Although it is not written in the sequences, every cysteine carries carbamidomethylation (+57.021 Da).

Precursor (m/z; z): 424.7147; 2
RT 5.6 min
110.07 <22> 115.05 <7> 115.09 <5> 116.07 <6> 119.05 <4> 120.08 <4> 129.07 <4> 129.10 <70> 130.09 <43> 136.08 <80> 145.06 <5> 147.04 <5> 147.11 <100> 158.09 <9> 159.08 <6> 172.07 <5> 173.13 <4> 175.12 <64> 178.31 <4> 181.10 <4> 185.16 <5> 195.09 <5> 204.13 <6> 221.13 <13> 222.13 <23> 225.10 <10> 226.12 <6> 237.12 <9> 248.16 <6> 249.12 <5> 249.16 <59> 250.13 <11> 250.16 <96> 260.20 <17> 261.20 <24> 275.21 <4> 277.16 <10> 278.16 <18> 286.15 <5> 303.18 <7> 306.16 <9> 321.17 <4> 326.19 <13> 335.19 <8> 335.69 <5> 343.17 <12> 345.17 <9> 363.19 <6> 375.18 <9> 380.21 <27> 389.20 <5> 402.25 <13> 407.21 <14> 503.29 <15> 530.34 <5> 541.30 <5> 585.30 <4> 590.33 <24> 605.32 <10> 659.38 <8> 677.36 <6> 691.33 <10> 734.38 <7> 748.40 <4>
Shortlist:
#1 GGGSSTVQR (high)
Chemical formula: C32H57N13O14; Calculated mass: 847.4148 Da; Protein match: LIM domain-containing protein 2 (LIMD2, Q9BT23); Organism: Homo sapiens; Residues whose order the peaks leave open: none
Peaks accounted for: 175.12 y1, 590.33 y5, 503.29 y4, 402.25 y3, 158.09 y1-17, 303.18 y2, 734.38 y7, 115.05 b2, 677.36 y6, 286.15 y2-17, 172.07 b3

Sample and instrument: organism=Homo sapiens. Digestion: trypsin. Acquired on Orbitrap Fusion Lumos with HCD.